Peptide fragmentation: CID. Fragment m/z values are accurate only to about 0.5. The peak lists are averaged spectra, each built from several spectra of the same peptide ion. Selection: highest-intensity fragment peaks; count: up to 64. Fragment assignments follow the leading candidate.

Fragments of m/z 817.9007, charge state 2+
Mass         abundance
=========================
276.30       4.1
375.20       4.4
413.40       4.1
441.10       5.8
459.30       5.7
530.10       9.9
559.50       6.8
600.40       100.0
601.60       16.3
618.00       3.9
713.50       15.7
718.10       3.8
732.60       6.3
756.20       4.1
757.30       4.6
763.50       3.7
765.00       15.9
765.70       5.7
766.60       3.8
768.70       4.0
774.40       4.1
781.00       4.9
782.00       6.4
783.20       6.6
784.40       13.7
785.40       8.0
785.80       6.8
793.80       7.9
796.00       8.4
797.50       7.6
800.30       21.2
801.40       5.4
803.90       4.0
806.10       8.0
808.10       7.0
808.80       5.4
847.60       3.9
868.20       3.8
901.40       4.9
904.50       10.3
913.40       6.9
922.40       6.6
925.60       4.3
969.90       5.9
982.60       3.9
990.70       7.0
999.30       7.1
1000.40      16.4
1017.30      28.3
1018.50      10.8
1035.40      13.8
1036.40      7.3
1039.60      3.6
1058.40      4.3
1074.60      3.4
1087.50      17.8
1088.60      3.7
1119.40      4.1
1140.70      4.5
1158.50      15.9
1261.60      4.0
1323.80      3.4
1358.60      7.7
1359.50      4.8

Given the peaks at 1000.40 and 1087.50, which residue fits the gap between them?
Peak-to-peak difference 87.10; matches serine (S), residue mass 87.03.

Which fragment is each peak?
y(3) = 375.20; b(5)-18 = 530.10; y(5) = 600.40; y(5) iso1 = 601.60; y(6) = 713.50; y(7) = 784.40; y(7) iso1 = 785.40; prec-18^2 = 808.80; y(8) = 913.40; b(9) = 922.40; y(9) = 1000.40; b(10)-18 = 1017.30; b(10) = 1035.40; b(10) iso1 = 1036.40; y(10) = 1087.50; y(10) iso1 = 1088.60; y(11) = 1158.50; y(13) = 1358.60

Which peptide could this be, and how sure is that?
- EM(+15.99)SIASSEALPQVEK (confidence 99%)

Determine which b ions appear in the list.
b9 and b10.